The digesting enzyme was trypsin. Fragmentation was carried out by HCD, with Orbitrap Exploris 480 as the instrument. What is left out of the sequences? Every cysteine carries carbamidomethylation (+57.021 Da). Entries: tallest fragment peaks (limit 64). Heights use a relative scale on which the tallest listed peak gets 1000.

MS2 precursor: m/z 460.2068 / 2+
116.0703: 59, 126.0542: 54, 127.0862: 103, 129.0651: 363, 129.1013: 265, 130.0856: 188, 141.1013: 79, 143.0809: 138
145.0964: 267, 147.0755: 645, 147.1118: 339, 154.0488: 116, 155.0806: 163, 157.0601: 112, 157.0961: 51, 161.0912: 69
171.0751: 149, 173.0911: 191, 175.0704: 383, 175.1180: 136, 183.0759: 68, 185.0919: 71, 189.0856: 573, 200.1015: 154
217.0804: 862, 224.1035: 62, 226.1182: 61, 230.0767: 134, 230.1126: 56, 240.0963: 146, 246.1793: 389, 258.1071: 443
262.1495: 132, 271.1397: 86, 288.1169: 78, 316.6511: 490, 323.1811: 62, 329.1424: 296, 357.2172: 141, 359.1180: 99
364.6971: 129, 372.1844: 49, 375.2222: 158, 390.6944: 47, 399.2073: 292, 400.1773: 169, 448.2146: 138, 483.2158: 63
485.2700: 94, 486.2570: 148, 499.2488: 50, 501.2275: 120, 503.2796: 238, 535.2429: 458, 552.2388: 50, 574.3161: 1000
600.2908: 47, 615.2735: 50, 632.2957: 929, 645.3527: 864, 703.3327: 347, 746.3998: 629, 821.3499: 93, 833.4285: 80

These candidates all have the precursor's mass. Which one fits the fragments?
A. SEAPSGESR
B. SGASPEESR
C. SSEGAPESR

Choice A (SEAPSGESR). b and y ions that find a matching peak: 9 for A, 3 for B and 3 for C.

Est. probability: 0.99
Ions assigned: 175.1180: y1, 189.0856: a2, 217.0804: b2, 262.1495: y2, 288.1169: b3, 316.6511: y6(2+), 448.2146: y4, 535.2429: y5, 615.2735: y6-17, 632.2957: y6, 703.3327: y7
Likely interfering peptide: SSTAAQEVK, charge 2, m/z 460.73; its peaks: 147.1118: y1, 175.0704: b2, 246.1793: y2, 375.2222: y3, 503.2796: y4, 574.3161: y5, 645.3527: y6, 746.3998: y7, 833.4285: y8